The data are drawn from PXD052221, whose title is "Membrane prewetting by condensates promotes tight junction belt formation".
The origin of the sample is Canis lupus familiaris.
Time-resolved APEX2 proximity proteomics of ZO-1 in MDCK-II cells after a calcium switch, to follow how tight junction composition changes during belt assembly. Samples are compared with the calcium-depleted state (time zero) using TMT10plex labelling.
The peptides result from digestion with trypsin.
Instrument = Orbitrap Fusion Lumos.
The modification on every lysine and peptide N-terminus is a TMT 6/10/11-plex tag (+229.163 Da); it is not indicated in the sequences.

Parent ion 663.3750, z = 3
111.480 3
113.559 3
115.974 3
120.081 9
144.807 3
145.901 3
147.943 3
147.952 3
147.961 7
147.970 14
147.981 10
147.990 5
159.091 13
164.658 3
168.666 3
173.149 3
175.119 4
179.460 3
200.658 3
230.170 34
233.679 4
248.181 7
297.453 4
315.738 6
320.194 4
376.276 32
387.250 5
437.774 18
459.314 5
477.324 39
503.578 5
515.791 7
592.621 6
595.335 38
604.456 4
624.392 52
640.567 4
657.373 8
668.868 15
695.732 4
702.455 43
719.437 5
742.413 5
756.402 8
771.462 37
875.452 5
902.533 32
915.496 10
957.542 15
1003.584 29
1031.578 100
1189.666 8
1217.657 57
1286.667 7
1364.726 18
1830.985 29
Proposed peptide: KDAEEWFFTK
How sure: very high, 99%
Theoretical neutral mass: 1987.1023 Da; Matched intensity: 68%; Cleavages seen: 8 of 9; From protein: Keratin, type I cytoskeletal 14 (KRT14, P02533); Location: 300-309; Protein's organism: Homo sapiens; Measured neutral mass: 1987.103 Da
Peak assignments: [(1031.578, "b_5"), (1217.657, "b_6"), (624.392, "y_3"), (702.455, "b_2"), (477.324, "y_2"), (771.462, "y_4"), (230.170, "tag ion"), (902.533, "b_4"), (376.276, "y_1"), (1003.584, "a_5"), (1364.726, "b_7"), (957.542, "y_5"), (159.091, "imm(W)"), (120.081, "imm(F)"), (657.373, "precursor-18(3+)"), (1189.666, "a_6"), (756.402, "b_8(2+)"), (1286.667, "y_8"), (459.314, "y_2-18"), (387.250, "b_3(2+)")]